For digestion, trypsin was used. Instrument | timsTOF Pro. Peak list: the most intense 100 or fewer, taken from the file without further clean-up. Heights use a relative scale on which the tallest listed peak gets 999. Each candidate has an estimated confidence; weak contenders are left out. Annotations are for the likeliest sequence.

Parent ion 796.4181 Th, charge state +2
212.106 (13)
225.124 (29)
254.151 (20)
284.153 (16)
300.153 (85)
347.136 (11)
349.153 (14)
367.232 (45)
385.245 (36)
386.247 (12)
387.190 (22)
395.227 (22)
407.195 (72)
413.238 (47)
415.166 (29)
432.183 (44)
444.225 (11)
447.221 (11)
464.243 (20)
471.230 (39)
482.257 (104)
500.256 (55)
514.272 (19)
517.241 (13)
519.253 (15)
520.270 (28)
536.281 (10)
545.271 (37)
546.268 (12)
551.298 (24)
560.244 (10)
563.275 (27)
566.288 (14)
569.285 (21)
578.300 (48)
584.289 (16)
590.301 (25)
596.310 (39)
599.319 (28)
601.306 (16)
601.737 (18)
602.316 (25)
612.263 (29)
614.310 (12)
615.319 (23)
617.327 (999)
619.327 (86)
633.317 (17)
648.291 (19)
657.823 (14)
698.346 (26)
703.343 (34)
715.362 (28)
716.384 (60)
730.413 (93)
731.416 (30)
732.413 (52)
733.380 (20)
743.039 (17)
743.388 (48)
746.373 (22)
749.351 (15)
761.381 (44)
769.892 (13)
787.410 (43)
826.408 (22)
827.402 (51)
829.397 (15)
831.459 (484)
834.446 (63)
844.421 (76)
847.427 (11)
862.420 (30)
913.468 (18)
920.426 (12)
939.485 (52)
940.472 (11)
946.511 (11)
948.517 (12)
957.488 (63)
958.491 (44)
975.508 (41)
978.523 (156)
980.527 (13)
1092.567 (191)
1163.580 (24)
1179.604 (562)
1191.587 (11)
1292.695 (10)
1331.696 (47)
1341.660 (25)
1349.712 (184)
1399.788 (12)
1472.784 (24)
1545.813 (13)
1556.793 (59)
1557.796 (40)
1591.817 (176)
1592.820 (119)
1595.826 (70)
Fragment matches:
- y5, 617.33
- y10, 1179.60
- y7, 831.46
- y9, 1092.57
- y12, 1349.71
- y8, 978.52
- b5-H2O, 482.26
- y6, 730.41
- b3, 300.15
- b8-H2O, 844.42
- y3, 407.20
- b9-H2O, 957.49
- b4, 413.24
- y12-H2O, 1331.70
- b7, 761.38
- b9-H2O 13C, 958.49
- prec-H2O²⁺, 787.41
- b9, 975.51
- b6-H2O, 596.31
- a4, 385.25
- b8, 862.42
- y6 13C, 731.42
- b2-H2O, 225.12
- y5-H2O, 599.32
- y4, 520.27
- y10²⁺, 590.30
- b4-H2O, 395.23
- a7, 733.38
- a4 13C, 386.25
- b6, 614.31
- y11, 1292.70
First choice: EIGISNFTIPLMEK [0.99]
Molecular formula: C72H118N16O22S; Monoisotopic mass: 1590.8327 Da; Precursor error: -7.0 ppm; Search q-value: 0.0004; Measured neutral mass: 1590.822 Da; Residues the ladder does not order: E1-I2, M12-K14